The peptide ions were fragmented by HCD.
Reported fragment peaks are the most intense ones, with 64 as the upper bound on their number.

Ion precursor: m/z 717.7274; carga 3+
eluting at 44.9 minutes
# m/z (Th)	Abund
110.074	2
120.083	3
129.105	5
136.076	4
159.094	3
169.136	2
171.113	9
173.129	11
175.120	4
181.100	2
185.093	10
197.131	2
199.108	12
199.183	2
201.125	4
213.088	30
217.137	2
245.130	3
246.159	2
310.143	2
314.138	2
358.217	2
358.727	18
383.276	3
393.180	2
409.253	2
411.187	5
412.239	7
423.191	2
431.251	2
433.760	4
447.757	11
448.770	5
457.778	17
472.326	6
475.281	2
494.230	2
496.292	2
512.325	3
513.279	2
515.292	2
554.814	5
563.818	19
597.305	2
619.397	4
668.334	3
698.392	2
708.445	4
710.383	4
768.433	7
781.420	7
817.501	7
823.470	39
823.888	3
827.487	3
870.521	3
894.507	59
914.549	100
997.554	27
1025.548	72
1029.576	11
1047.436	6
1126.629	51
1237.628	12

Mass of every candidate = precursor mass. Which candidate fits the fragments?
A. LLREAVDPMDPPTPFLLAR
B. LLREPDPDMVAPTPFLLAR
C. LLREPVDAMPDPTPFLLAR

Answer: C, LLREPVDAMPDPTPFLLAR.

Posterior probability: 99%
Fragment assignments: 120.083 is imm(F), 171.113 is internal PT-CO, 175.120 is y(1)+, 181.100 is internal PT-H2O, 185.093 is internal PD-CO, 197.131 is internal PV, 199.108 is internal PT, 199.183 is a(2)+, 213.088 is internal PD, 245.130 is internal PF, 246.159 is y(2)+, 310.143 is internal PDP, 314.138 is internal DPT, 358.217 is internal PFL, 358.727 is y(6)++, 383.276 is b(3)+, 409.253 is y(7)++, 411.187 is internal PDPT, 412.239 is b(7)++, 447.757 is b(8)++, 448.770 is y(8)-H2O++, 457.778 is y(8)++, 472.326 is y(4)+, 496.292 is internal LREP, 512.325 is b(4)+, 513.279 is b(9)++, 515.292 is y(9)++, 554.814 is y(10)-H2O++, 563.818 is y(10)++, 619.397 is y(5)+, 708.445 is b(6)+, 817.501 is y(7)+, 823.470 is b(7)+, 894.507 is b(8)+, 914.549 is y(8)+, 997.554 is a(9)+, 1025.548 is b(9)+, 1029.576 is y(9)+, 1126.629 is y(10)+, 1237.628 is b(11)+